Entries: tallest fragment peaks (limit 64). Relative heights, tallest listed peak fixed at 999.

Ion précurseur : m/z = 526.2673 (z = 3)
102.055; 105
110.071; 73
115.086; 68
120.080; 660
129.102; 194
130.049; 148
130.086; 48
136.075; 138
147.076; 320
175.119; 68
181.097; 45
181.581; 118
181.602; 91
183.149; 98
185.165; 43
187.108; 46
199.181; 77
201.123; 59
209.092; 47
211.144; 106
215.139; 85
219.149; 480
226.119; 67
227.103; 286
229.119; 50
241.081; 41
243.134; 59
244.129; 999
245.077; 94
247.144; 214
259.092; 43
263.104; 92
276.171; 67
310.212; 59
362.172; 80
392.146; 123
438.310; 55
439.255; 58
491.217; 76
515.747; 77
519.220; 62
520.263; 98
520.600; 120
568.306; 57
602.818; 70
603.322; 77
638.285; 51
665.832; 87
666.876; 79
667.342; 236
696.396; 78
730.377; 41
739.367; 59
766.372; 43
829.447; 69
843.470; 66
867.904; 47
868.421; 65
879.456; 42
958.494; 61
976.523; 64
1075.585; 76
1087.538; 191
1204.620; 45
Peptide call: VFDEFKPLVEEPQ
Certainty: almost certain, 99%
Mods: none
Precursor mass error: -1.3 ppm
Matched intensity: 73%
Cleavages seen: 11 of 12
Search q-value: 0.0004
Species: Homo sapiens
Neutral mass: 1575.780 Da
Residues the ladder does not order: P7-L8
Labelled peaks: 244.129 -> y2+, 120.080 -> imm F, 219.149 -> a2+, 147.076 -> y1+, 227.103 -> y2-NH3+, 667.342 -> b11++, 247.144 -> b2+, 130.049 -> y1-NH3+, 392.146 -> int(FDE), 520.600 -> precursor-NH3+++, 211.144 -> int(PL), 102.055 -> imm E, 183.149 -> int(PL-CO), 520.263 -> precursor-H2O+++, 245.077 -> int(DE), 263.104 -> int(FD), 665.832 -> y11++, 362.172 -> b3+, 603.322 -> b10++ 13C, 1075.585 -> b9+, 491.217 -> b4+, 602.818 -> b10++, 226.119 -> y2-H2O+, 276.171 -> int(FK), 976.523 -> b8+, 958.494 -> b8-H2O+, 739.367 -> y12++, 201.123 -> int(VE-CO), 310.212 -> int(PLV), 439.255 -> int(PLVE), 438.310 -> int(KPLV), 638.285 -> b5+, 229.119 -> int(VE), 1204.620 -> b10+, 766.372 -> b6+, 259.092 -> int(EE), 241.081 -> int(EE-H2O)

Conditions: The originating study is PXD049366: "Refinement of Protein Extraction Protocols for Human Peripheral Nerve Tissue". organism=Homo sapiens. Experimental condition: material: sural nerve tissue, fresh frozen; extract: RIPA buffer then 8 M urea, Bullet Blender; dose: 10000 µg tissue. Digestion protease: trypsin. MS2 spectra: HCD, acquired on Orbitrap Eclipse.